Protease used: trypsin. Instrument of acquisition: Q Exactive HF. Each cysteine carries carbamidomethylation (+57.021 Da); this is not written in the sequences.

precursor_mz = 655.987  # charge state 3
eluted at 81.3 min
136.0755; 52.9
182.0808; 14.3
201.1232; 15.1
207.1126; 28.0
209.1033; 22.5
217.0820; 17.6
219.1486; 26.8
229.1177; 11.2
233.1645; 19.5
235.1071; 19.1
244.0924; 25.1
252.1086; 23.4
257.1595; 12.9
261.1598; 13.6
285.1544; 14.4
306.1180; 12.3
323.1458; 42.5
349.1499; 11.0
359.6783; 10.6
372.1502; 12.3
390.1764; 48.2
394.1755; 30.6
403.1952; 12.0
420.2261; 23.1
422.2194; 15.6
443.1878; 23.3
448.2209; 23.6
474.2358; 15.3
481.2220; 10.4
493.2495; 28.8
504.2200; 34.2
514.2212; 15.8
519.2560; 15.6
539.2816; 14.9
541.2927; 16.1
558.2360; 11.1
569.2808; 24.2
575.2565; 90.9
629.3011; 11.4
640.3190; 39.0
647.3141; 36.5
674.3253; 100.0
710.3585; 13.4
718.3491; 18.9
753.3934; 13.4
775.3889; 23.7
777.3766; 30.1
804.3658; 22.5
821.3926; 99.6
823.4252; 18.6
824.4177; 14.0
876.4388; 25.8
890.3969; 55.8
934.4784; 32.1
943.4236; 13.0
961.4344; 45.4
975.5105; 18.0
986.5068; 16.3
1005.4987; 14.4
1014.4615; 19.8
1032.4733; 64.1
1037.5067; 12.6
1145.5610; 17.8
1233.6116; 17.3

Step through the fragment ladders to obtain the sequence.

For precursor m/z 655.987 and charge 3+: neutral mass 1964.939 Da.

Start at 19.018 (water plus a proton) and follow the y series from the C-terminus:
y1 182.0808: +163.0630 = Y
y3 390.1764: +208.0956 = perhaps A + H (order unknown)
y4 504.2200: +114.0436 = N
y5 575.2565: +71.0365 = A
y6 674.3253: +99.0688 = V
y7 821.3926: +147.0673 = F
y8 934.4784: +113.0858 = L/I
From: last y ion; to: whole peptide (MH+); difference: 1031.47 = a stretch that the mass alone does not identify

b-ion ladder, read starting at the N-terminus, from a single proton (1.007):
b2 235.1071: +234.0998 = perhaps A + Y, or F + S, or H + P (order unknown)
b? 349.1499: +114.0428 = a mass that would fit N, or G + G
b? 448.2209: +99.0710 = V
b? 519.2560: +71.0351 = A
b? 647.3141: +128.0581 = perhaps Q, or A + G (order unknown)
b? 718.3491: +71.0350 = A
b? 890.3969: +172.0478 = perhaps D + G (order unknown)
b? 961.4344: +71.0375 = A
b? 1032.4733: +71.0389 = A
b? 1145.5610: +113.0877 = L/I

So far the sequence reads [234.0998][114.0428]VA[128.0581]A[172.0478]AALFVAN[208.0956]Y, with masses in place of the unread parts. Leu and Ile weigh the same, so both are written L.

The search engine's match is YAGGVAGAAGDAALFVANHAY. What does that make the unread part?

Gap 234.0998 -> YA (234.100)
Gap 114.0428 -> GG (114.043)
Gap 128.0581 -> GA (128.059)
Gap 172.0478 -> GD (172.048)
Gap 208.0956 -> HA (208.096)
Total: 1964.938 Da calculated, 1964.939 Da from the precursor.

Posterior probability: 0.99
Explained peaks: y6 at 674.3253, y7 at 821.3926, y5 at 575.2565, b13 at 1032.4733, b11 at 890.3969, Y immonium at 136.0755, y3 at 390.1764, b12 at 961.4344, internal-ANH at 323.1458, b8 at 647.3141, y4 at 504.2200, y8 at 934.4784, a2 at 207.1126, internal-AGD at 244.0924, b5 at 448.2209, internal-NH at 252.1086, a5 at 420.2261, internal-HA at 209.1033, y7-17 at 804.3658, b13-18 at 1014.4615, internal-LF-28 at 233.1645, b2 at 235.1071, b9 at 718.3491, b14 at 1145.5610, b6 at 519.2560, internal-VAN at 285.1544, y1 at 182.0808, internal-LF at 261.1598, b12-18 at 943.4236, b8-18 at 629.3011, b4 at 349.1499